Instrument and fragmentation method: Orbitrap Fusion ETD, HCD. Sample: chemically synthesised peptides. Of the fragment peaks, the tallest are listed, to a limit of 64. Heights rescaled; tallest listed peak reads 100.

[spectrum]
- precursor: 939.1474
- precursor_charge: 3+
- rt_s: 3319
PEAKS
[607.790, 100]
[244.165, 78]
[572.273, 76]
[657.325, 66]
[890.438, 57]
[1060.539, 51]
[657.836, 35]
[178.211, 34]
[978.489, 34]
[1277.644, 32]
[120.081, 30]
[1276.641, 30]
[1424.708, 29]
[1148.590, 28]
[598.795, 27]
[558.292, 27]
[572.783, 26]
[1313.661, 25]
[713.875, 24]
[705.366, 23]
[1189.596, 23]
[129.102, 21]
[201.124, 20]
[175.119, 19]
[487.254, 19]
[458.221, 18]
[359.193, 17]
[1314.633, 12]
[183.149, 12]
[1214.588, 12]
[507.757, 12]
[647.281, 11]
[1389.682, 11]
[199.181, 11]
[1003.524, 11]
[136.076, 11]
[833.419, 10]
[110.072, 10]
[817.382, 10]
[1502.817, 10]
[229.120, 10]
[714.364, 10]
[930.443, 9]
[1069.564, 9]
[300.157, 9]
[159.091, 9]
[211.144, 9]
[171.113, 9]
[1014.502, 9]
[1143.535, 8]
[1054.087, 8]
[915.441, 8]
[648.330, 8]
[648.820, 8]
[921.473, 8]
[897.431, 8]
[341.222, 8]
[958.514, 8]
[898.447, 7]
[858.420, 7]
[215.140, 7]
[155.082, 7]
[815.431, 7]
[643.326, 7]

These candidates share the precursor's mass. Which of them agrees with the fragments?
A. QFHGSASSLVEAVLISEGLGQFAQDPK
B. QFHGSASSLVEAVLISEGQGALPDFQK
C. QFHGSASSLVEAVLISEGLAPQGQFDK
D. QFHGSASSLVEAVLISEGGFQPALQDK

Select A (QFHGSASSLVEAVLISEGLGQFAQDPK). The matched b and y ions number 24 for A, 17 for B, 19 for C and 18 for D.

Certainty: 99%
Marked peaks: 110.072 (immonium H); 120.081 (immonium F); 129.102 (y1-H2O); 171.113 (AV internal); 201.124 (SL internal); 229.120 (VE internal); 244.165 (y2); 300.157 (VEA internal); 359.193 (y3); 458.221 (b9^2); 487.254 (y4); 507.757 (b10^2); 558.292 (y5); 572.273 (b11^2); 572.783 (b11^2 iso1); 598.795 (b12-H2O^2); 607.790 (b12^2); 648.330 (b13-H2O^2); 648.820 (b13-NH3^2); 657.325 (b13^2); 657.836 (b13^2 iso1); 705.366 (y6); 713.875 (b14^2); 714.364 (b14^2 iso1); 815.431 (y7-H2O); 833.419 (y7); 890.438 (y8); 897.431 (b9-H2O); 898.447 (b18-NH3^2); 915.441 (b9); 1003.524 (y9); 1014.502 (b10); 1060.539 (y10); 1143.535 (b11); 1189.596 (y11); 1214.588 (b12); 1276.641 (y12); 1277.644 (b25-H2O^2); 1313.661 (b13); 1389.682 (y13); 1502.817 (y14)